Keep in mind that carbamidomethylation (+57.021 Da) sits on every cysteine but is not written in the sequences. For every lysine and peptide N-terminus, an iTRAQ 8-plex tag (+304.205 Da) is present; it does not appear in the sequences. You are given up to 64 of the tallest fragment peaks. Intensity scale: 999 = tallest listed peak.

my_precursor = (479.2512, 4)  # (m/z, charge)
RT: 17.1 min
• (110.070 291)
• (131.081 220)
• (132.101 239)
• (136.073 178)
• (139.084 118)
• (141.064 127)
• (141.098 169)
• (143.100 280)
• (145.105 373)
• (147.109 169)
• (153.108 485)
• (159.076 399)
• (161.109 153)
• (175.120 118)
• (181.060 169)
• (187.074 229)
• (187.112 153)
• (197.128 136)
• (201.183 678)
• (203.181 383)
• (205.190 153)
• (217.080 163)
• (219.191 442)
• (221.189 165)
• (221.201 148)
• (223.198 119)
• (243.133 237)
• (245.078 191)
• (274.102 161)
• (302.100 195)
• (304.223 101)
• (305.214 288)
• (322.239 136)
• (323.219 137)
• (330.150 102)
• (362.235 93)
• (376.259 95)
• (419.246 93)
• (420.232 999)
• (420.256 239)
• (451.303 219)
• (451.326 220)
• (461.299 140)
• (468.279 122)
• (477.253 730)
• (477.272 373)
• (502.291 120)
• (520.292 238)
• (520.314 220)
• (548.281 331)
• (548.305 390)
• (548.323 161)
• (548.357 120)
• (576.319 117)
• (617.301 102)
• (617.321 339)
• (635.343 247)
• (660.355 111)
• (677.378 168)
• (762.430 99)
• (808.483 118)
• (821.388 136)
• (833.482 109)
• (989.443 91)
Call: DGASADADVKDEL
How sure: 0.99
Runners-up: none in contention
PTMs: only the fixed ones | Molecular formula: C66[13C]14H132N20[15N]2O31 | Calculated mass: 1912.9839 Da | Intensity explained: 29% | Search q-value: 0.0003 | Organism: Arachis hypogaea
Peak annotations: 132.10 is y1+, 243.13 is y2-H2O+, 274.10 is internal SAD, 420.23 is b1+, 477.25 is b2+, 520.29 is a3+, 548.31 is b3+, 617.32 is b4-H2O+, 635.34 is b4+, 677.38 is internal KDE, 762.43 is internal DVKD, 808.48 is y4+, 821.39 is b6+, 989.44 is b8-H2O+

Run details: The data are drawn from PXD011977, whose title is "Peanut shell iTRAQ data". Taxon: Arachis hypogaea. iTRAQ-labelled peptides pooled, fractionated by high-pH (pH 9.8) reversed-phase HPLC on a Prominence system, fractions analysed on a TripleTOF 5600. Recorded for this sample: run type: fraction series; material: shell; extract: high-pH reversed-phase peptide fraction; itraq channels: mixed treatment conditions. Cleaved with trypsin. The instrument used was TripleTOF 5600.